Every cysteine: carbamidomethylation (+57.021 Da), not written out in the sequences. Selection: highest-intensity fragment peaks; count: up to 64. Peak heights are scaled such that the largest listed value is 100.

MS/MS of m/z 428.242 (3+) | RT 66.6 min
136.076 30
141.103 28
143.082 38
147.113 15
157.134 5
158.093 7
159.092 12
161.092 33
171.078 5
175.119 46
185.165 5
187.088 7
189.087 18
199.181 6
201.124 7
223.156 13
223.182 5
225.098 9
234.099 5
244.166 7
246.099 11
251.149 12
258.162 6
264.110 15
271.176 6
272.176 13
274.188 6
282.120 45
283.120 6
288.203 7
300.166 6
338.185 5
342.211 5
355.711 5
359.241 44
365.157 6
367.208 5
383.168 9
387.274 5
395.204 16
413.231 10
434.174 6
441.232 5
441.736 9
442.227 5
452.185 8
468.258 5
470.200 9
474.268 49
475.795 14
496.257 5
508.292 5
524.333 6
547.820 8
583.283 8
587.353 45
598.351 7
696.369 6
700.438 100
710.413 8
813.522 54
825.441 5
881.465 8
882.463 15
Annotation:
y1	175.119
y2	288.203
y3	359.241
y4	474.268
y5	587.353
y6	700.438
y7	813.522
y8 2+	475.795
y10 2+	547.820
y11 2+	598.351
b2	189.087
b5	470.200
b6	583.283
b7	696.369
y1-NH3	158.093
y2-NH3	271.176
y3-NH3	342.211
b2-H2O	171.078
b5-H2O	452.185
a2	161.092
HI-CO internal	223.156
SH internal	225.098
HI internal	251.149
GSH-H2O internal	264.110
GSH internal	282.120
SHI internal	338.185
TGSH internal	383.168
GSHI internal	395.204
Call: STGSHILIDAIR
Probability correct: 99%
Molecular formula: C55H95N17O18
Backbone bonds with an ion: 10 of 11
Protein: Uncharacterized protein (A0A8R1WMS6)
Taxon: Bombyx mori

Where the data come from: Taxon: Bombyx mori. The sample: material: whole animal; time: pupa, day 3 post-pupation; stage: pupa. Digestion enzyme: trypsin. Mass spectrometer Orbitrap Exploris 480, fragmentation HCD.